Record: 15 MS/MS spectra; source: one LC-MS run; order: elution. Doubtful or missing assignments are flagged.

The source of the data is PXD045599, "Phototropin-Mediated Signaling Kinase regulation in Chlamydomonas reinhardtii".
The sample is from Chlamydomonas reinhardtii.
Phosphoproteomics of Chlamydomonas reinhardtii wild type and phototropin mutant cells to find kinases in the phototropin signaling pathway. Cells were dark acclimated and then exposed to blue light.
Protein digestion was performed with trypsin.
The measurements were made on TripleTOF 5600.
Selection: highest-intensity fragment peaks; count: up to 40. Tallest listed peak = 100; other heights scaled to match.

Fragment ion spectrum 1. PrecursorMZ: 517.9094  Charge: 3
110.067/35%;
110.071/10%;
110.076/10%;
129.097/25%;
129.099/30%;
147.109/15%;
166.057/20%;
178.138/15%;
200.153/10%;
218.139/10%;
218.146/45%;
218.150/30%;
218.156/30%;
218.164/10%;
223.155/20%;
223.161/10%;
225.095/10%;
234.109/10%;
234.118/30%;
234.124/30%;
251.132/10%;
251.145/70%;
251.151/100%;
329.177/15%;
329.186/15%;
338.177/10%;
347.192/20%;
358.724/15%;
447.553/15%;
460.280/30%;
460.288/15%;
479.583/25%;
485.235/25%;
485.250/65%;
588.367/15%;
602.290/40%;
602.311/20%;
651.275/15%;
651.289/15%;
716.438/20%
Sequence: LHSS[Phospho]DSEQKLEAK
Chance of being right: 45%
Other candidates: LHSSDS[Phospho]EQKLEAK - 35%; LHS[Phospho]SDSEQKLEAK - 15%
The fragments leave the site open.
Fragment ions for the leading candidate: 110.071 (imm H), 218.150 (y2), 223.155 (a2), 251.151 (b2), 329.186 (y3-H2O), 338.177 (b3), 347.192 (y3), 358.724 (y6^2), 460.280 (y4), 485.250 (p-H3PO4^3), 588.367 (y5), 602.290 (y11-H3PO4^2), 651.289 (y11^2), 716.438 (y6)

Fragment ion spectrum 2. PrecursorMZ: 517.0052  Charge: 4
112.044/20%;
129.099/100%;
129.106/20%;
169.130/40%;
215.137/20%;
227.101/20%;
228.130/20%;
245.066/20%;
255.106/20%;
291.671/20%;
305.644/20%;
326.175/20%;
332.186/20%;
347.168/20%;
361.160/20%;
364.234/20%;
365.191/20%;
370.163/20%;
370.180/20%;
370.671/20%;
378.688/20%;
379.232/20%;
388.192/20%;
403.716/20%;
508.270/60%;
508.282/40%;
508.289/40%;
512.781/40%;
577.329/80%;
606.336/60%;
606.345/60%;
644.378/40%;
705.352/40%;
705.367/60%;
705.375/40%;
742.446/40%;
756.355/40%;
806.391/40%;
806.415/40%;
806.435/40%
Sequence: KKDS[Phospho]ADEPVEEIKPSGGAK
Chance of being right: 60%
Fragment ions: 379.232 (y8^2), 508.270 (y10^2), 606.336 (y12^2), 644.378 (y7), 756.355 (b7-H3PO4)

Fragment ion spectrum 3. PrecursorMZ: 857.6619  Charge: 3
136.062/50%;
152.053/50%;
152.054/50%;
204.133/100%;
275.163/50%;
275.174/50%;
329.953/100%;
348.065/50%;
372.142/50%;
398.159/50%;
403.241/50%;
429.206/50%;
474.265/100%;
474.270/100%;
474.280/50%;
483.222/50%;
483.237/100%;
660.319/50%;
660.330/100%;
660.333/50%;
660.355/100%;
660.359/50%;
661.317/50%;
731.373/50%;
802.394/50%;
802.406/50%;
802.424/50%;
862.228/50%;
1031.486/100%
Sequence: S[Phospho]IDGGAATES[Phospho]M[Oxidation]DGGDGGDAAGEAGAAGK
Chance of being right: 45%
Other candidates: S[Phospho]IDGGAAT[Phospho]ESM[Oxidation]DGGDGGDAAGEAGAAGK - 35%; SIDGGAAT[Phospho]ES[Phospho]M[Oxidation]DGGDGGDAAGEAGAAGK - 10%
The fragments leave the site open.
Fragment ions for the leading candidate: 204.133 (y2), 275.174 (y3), 474.265 (y6), 483.222 (b6-H3PO4), 660.330 (y8), 731.373 (y9), 802.406 (y10), 1031.486 (y13)

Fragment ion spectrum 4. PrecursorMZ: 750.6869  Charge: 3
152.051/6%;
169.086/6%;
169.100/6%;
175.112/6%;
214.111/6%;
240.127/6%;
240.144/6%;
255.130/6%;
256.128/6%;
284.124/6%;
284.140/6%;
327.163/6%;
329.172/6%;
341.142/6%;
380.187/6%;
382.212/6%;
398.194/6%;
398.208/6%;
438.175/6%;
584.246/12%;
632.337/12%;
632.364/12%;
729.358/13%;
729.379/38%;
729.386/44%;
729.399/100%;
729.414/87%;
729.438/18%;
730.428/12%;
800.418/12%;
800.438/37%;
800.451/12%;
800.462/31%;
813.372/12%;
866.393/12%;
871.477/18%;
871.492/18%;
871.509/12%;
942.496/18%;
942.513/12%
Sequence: GSGGGGTSGAAAAS[Phospho]PAAAAAPGETAVR
Chance of being right: 45%
Other candidates: GS[Phospho]GGGGTSGAAAASPAAAAAPGETAVR - 5%; GSGGGGTS[Phospho]GAAAASPAAAAAPGETAVR - 5%
The fragments leave the site open.
Fragment ions for the leading candidate: 632.337 (y6), 729.386 (y7), 800.418 (y8), 871.477 (y9), 942.496 (y10)

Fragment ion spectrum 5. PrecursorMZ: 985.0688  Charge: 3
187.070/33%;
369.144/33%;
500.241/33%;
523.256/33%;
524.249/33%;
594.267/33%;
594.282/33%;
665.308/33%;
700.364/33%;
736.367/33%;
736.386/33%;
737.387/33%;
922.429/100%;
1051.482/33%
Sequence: GALEEAEKES[Phospho]DM[Oxidation]EEEEEGEAAASSSSR
Chance of being right: 90%
Molecular formula: C111H178N31O59PS
Fragment ions: 500.241 (b5), 523.256 (y5), 594.282 (y6), 665.308 (y7), 736.367 (y8), 922.429 (y10), 1051.482 (y11)

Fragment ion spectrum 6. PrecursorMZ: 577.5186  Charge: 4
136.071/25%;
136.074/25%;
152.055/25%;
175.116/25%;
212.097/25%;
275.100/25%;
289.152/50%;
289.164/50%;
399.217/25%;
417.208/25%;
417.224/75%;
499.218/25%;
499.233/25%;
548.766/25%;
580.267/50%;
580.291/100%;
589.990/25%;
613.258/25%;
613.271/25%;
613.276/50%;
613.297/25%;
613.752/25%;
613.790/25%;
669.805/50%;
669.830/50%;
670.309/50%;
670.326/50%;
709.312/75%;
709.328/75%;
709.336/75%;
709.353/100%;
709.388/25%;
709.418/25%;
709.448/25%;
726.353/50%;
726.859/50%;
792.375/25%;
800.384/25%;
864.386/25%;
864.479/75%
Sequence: AGSEEEREHAELLM[Oxidation]EYQNR
Chance of being right: 90%
Molecular formula: C94H147N29O37S
Fragment ions: 136.074 (imm Y), 175.116 (y1), 289.164 (y2), 417.224 (y3), 580.291 (y4), 613.258 (b11^2), 669.805 (b12^2), 670.309 (b12^2 isotope), 709.328 (y5), 726.353 (b13^2), 726.859 (b13^2 isotope), 864.386 (b15^2)

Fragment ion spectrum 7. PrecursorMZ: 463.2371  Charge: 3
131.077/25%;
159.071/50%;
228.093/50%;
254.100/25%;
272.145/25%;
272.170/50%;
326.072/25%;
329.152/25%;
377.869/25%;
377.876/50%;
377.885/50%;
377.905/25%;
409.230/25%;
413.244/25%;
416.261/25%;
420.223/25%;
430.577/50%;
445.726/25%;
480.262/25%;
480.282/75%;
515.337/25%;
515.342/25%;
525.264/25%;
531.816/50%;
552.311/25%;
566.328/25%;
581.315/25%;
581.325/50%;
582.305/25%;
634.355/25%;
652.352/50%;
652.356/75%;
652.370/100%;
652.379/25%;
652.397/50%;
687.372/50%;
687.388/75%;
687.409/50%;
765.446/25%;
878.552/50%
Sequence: SAS[Phospho]PSLLATAHPR
Chance of being right: 70%
Other candidates: S[Phospho]ASPSLLATAHPR - 20%; SASPS[Phospho]LLATAHPR - 5%
The fragments leave the site open.
Fragment ions for the leading candidate: 272.170 (y2), 326.072 (b3), 409.230 (y3), 430.577 (p-H3PO4^3), 480.262 (y4), 525.264 (b6-H3PO4), 531.816 (y10^2), 566.328 (y11-H3PO4^2), 581.315 (y5), 634.355 (y6-H2O), 652.352 (y6), 765.446 (y7)

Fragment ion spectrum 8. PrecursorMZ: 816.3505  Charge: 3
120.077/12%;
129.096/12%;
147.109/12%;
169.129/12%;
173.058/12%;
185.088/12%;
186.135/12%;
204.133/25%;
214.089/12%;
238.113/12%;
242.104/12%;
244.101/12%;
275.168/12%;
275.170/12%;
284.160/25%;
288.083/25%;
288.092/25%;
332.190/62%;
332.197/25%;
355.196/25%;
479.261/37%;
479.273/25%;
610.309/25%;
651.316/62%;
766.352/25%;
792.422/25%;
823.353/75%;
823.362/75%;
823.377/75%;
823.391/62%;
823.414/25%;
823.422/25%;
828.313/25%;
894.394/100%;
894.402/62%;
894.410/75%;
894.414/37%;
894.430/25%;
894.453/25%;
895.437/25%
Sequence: SPVATT[Phospho]ASLDGDDDGAAGDGDFGAGK
Chance of being right: 30%
Other candidates: SPVATTAS[Phospho]LDGDDDGAAGDGDFGAGK - 30%; SPVAT[Phospho]TASLDGDDDGAAGDGDFGAGK - 25%
The fragments leave the site open.
Fragment ions for the leading candidate: 204.133 (y2), 275.170 (y3), 284.160 (b3), 288.083 (int(DGD)), 332.190 (y4), 355.196 (b4), 479.261 (y5), 610.309 (b7-H3PO4), 651.316 (y7), 823.362 (y9), 894.394 (y10)

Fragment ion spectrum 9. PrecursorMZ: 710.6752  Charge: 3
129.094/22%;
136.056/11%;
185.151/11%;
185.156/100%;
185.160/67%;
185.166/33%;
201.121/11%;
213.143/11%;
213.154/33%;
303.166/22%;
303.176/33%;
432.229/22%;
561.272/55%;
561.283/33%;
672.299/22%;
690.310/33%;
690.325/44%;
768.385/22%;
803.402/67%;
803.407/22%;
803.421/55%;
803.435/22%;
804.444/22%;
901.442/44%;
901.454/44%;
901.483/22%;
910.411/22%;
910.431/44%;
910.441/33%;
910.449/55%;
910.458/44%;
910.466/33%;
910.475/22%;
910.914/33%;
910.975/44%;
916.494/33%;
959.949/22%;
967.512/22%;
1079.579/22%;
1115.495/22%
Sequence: VLS[Phospho]SQNGREYLLEEEQR
Chance of being right: 55%
Other candidates: VLSS[Phospho]QNGREYLLEEEQR - 35%
The fragments leave the site open.
Fragment ions for the leading candidate: 185.166 (a2), 303.176 (y2), 432.229 (y3), 561.272 (y4), 672.299 (y5-H2O), 690.310 (y5), 768.385 (y12^2), 803.402 (y6), 910.431 (y15-H3PO4^2), 916.494 (y7)

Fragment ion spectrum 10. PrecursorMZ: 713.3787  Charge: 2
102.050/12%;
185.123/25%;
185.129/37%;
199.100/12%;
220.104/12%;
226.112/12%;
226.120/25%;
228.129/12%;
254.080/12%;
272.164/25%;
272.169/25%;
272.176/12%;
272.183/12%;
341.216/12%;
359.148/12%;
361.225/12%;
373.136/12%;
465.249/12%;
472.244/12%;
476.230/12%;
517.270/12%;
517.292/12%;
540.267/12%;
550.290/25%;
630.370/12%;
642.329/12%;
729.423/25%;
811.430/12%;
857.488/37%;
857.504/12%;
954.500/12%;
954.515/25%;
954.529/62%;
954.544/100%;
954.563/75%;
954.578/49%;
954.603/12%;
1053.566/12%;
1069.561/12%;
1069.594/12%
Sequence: LAATDPGAVLAAAER
Chance of being right: 90%
Molecular formula: C61H104N18O21
Fragment ions: 185.129 (b2), 226.120 (int(PGA)), 341.216 (int(GAVL)), 472.244 (b5), 517.270 (y5), 729.423 (y7), 857.488 (y9), 954.529 (y10), 1069.561 (y11)

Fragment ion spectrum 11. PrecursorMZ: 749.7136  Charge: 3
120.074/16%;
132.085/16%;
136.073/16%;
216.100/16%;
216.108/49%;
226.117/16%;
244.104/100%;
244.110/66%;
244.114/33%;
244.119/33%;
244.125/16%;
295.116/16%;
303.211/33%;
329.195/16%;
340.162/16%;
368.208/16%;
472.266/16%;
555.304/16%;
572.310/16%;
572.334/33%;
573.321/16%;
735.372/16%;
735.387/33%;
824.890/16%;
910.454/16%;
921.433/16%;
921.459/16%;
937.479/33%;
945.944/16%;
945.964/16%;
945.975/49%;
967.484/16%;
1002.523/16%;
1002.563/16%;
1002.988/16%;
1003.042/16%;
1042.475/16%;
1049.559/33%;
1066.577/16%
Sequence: GWLGGQGGAADLDKWYGPDRK
Chance of being right: 90%
Molecular formula: C101H147N29O30
Fragment ions: 136.073 (imm Y), 244.110 (b2), 303.211 (y2), 329.195 (a3), 572.310 (y5), 735.372 (y6), 921.459 (y7), 945.964 (y18^2), 1042.475 (b20-NH3^2), 1049.559 (y8)

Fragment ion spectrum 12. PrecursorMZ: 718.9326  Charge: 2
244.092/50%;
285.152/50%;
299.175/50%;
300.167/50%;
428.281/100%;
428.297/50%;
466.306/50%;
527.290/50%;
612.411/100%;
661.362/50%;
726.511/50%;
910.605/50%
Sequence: AVENINAIIAPALK
Chance of being right: 60%
Fragment ions: 428.281 (y4), 527.290 (b5), 612.411 (y6)

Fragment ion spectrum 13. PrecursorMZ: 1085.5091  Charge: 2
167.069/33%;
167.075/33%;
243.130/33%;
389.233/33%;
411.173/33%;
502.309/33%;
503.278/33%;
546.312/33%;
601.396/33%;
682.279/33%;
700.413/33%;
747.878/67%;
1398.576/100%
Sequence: VLT[Phospho]PSPPGS[Phospho]IDDDDVLELK
Chance of being right: 20%
Other candidates: VLT[Phospho]PS[Phospho]PPGSIDDDDVLELK - 20%; VLTPS[Phospho]PPGS[Phospho]IDDDDVLELK - 20%
The fragments leave the site open.
Fragment ions for the leading candidate: 389.233 (y3), 601.396 (y5), 747.878 (y14-H3PO4^2), 1398.576 (y12)

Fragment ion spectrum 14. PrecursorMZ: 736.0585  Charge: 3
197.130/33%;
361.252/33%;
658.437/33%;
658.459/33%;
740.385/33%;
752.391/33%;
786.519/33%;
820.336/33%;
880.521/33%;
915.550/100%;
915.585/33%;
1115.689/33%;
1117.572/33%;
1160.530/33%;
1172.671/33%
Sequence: GRASLDS[Phospho]APVGSIEQALLTLK
Chance of being right: 45%
Other candidates: GRAS[Phospho]LDSAPVGSIEQALLTLK - 40%
The fragments leave the site open.
Fragment ions for the leading candidate: 197.130 (int(PV)), 361.252 (y3), 658.459 (y6), 740.385 (b8-H3PO4), 786.519 (y7), 820.336 (b8-H2O), 915.550 (y8), 1115.689 (y10), 1160.530 (b12-H2O), 1172.671 (y11)

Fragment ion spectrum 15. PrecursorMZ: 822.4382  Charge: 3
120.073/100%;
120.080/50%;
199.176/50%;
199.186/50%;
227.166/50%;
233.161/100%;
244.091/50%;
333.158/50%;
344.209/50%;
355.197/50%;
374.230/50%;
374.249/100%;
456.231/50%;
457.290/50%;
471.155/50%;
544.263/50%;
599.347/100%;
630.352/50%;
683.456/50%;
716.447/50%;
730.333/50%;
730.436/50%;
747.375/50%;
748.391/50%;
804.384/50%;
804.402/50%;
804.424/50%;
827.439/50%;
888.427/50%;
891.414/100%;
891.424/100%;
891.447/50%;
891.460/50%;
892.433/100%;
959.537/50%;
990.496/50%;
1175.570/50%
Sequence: LIFLTAGDQALFNAVSGPLDAM[Oxidation]GK
Chance of being right: 90%
Molecular formula: C111H177N27O34S
Fragment ions: 120.080 (imm F), 333.158 (y3-H2O), 355.197 (int(SGPL)), 374.249 (b3), 716.447 (b7), 730.333 (y7-NH3), 747.375 (y7), 804.384 (y8), 891.424 (y9), 892.433 (y9 isotope), 959.537 (b9), 990.496 (y10), 1175.570 (y12)